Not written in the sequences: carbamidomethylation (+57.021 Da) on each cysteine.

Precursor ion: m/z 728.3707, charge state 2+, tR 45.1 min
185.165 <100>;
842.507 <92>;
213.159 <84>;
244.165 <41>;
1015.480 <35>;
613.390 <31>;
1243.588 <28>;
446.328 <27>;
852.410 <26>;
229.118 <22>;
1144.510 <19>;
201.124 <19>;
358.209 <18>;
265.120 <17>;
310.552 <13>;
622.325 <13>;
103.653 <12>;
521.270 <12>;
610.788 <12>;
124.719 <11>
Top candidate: IVVEYTETYNPK
Estimated probability: 99%
PTMs: none
Formula: C67H102N14O22
Error: -1.7 ppm
Protein: Viral coat protein P2 N-terminal domain-containing protein (EAY07_15855, A0AAW4ARE3)
Position in protein: 253-264
Organism: Vibrio anguillarum
Measured neutral mass: 1454.727 Da
Cleavage: one end was not made by the enzyme
Order taken from the database: I1-V2, T6-E7, P11-K12
Matched peaks: 244.165 is y(2); 358.209 is y(3); 521.270 is y(4); 622.325 is y(5); 852.410 is y(7); 1015.480 is y(8); 1144.510 is y(9); 1243.588 is y(10); 213.159 is b(2); 185.165 is a(2); 201.124 is int(VE-28); 229.118 is int(VE); 265.120 is int(YT)

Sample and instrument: The study covers Vibrio anguillarum and Elsinorevirus NO16. The sample: strain: NO16; material: purified virions; extract: S-Trap trypsin digestion; genome: MH730557. Cleaved with trypsin. Instrument: Orbitrap Exploris 240; fragmentation: HCD.